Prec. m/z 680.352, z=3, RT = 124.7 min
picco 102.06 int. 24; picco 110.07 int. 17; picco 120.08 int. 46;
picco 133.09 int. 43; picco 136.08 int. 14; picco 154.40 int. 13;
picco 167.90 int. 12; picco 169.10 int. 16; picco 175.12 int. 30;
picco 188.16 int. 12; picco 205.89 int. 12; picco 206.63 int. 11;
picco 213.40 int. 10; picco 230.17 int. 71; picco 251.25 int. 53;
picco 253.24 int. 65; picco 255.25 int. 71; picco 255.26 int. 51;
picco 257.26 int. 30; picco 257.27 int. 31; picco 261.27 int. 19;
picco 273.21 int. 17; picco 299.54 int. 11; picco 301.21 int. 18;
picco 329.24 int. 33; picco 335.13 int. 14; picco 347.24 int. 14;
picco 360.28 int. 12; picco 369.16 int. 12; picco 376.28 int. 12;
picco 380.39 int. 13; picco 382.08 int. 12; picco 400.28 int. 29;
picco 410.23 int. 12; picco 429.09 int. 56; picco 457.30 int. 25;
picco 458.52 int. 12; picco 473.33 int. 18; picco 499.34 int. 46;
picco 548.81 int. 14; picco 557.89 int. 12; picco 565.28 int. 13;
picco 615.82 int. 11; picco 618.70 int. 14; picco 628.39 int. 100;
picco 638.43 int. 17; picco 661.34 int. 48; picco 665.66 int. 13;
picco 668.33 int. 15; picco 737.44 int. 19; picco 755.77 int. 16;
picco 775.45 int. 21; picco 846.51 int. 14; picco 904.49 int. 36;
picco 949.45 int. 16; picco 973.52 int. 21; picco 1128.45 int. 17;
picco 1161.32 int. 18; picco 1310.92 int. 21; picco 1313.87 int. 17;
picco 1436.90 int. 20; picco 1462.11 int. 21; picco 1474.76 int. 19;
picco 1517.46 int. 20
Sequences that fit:
  [TMT6plex]-VAVEFESVSNSPGFNAR, firm, 99%
Molecular formula: C87[13C]4H140N23[15N]O29
Calculated mass: 2038.0323 Da
Intensity explained: 33%
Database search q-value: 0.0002
Species: Cyprinodon variegatus
Peak identities:
picco 102.06 int. 24 (E immonium); picco 110.07 int. 17 (?); picco 120.08 int. 46 (F immonium);
picco 133.09 int. 43 (?); picco 136.08 int. 14 (?); picco 154.40 int. 13 (?);
picco 167.90 int. 12 (?); picco 169.10 int. 16 (?); picco 175.12 int. 30 (y1);
picco 188.16 int. 12 (?); picco 205.89 int. 12 (?); picco 206.63 int. 11 (?);
picco 213.40 int. 10 (?); picco 230.17 int. 71 (cleaved tag); picco 251.25 int. 53 (?);
picco 253.24 int. 65 (?); picco 255.25 int. 71 (?); picco 255.26 int. 51 (?);
picco 257.26 int. 30 (?); picco 257.27 int. 31 (?); picco 261.27 int. 19 (?);
picco 273.21 int. 17 (?); picco 299.54 int. 11 (?); picco 301.21 int. 18 (?);
picco 329.24 int. 33 (b1); picco 335.13 int. 14 (?); picco 347.24 int. 14 (?);
picco 360.28 int. 12 (?); picco 369.16 int. 12 (?); picco 376.28 int. 12 (?);
picco 380.39 int. 13 (?); picco 382.08 int. 12 (?); picco 400.28 int. 29 (b2);
picco 410.23 int. 12 (?); picco 429.09 int. 56 (?); picco 457.30 int. 25 (?);
picco 458.52 int. 12 (?); picco 473.33 int. 18 (?); picco 499.34 int. 46 (b3);
picco 548.81 int. 14 (?); picco 557.89 int. 12 (?); picco 565.28 int. 13 (?);
picco 615.82 int. 11 (?); picco 618.70 int. 14 (?); picco 628.39 int. 100 (b4);
picco 638.43 int. 17 (?); picco 661.34 int. 48 (y6); picco 665.66 int. 13 (?);
picco 668.33 int. 15 (?); picco 737.44 int. 19 (?); picco 755.77 int. 16 (?);
picco 775.45 int. 21 (b5); picco 846.51 int. 14 (?); picco 904.49 int. 36 (b6);
picco 949.45 int. 16 (y9); picco 973.52 int. 21 (b7-H2O); picco 1128.45 int. 17 (?);
picco 1161.32 int. 18 (?); picco 1310.92 int. 21 (?); picco 1313.87 int. 17 (?);
picco 1436.90 int. 20 (?); picco 1462.11 int. 21 (?); picco 1474.76 int. 19 (?);
picco 1517.46 int. 20 (?)

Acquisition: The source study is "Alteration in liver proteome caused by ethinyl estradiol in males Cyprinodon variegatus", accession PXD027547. The analysed material came from Cyprinodon variegatus. Protein digestion was performed with trypsin. For these measurements the instrument was LTQ Orbitrap Elite.